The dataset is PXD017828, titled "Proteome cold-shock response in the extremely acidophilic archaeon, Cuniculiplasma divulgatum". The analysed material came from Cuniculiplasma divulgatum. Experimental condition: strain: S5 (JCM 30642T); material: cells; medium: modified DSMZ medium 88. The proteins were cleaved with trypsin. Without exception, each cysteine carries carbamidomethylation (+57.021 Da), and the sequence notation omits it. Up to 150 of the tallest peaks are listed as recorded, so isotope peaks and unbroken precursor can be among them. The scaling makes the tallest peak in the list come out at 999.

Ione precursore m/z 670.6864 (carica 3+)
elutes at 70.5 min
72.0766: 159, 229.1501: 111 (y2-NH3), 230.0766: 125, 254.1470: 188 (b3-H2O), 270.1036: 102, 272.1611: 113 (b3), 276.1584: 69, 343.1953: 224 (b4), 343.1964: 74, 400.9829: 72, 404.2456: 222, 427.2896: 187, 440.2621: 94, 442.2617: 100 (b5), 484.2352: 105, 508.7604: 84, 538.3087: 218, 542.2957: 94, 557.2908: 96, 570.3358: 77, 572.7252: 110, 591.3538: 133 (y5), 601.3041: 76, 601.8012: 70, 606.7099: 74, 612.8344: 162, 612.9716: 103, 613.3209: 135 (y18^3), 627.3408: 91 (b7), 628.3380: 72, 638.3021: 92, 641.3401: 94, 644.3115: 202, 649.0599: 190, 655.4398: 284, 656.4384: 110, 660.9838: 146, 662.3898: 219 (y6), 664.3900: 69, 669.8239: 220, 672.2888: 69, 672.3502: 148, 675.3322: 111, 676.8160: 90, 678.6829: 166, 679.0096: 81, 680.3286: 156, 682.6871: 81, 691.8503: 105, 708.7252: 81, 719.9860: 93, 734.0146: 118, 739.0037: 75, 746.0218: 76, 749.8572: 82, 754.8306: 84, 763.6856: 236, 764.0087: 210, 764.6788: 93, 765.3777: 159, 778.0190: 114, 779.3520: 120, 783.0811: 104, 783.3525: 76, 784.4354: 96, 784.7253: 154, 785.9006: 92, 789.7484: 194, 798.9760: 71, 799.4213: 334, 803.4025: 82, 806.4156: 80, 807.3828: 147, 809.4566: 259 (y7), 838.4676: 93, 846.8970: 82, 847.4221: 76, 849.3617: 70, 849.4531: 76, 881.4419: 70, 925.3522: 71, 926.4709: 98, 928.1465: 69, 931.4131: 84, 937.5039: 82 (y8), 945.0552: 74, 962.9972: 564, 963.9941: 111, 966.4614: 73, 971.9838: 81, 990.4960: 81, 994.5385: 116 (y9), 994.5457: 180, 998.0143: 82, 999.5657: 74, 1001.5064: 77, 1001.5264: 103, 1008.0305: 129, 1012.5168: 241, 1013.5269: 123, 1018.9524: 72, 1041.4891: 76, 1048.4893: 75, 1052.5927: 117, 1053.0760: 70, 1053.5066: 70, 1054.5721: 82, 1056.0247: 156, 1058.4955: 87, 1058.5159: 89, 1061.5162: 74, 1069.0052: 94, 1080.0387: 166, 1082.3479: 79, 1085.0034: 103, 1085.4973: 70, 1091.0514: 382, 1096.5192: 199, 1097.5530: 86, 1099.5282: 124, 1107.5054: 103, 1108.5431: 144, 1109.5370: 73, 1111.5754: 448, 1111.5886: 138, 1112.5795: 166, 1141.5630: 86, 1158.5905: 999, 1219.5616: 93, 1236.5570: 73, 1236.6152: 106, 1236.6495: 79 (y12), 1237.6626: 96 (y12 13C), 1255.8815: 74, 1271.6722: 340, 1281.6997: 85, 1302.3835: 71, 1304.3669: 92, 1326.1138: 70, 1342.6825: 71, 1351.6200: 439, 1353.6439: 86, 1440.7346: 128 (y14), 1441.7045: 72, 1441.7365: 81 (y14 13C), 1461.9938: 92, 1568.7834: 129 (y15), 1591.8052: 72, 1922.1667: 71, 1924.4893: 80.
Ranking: {"ATVAVQGFGNAGQFAMTLVK": "90%"}
Modified residues: none; Elemental formula: C90H144N24O26S; Theoretical neutral mass: 2009.0404 Da; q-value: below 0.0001; From protein: Glutamate dehydrogenase (CPM_1207, A0A1N5V2F4); Residues: 212-231; Organism: Cuniculiplasma divulgatum; Neutral mass: 2009.037 Da; Stretches of unproven order: A1-T2, G9-A11, M16-K20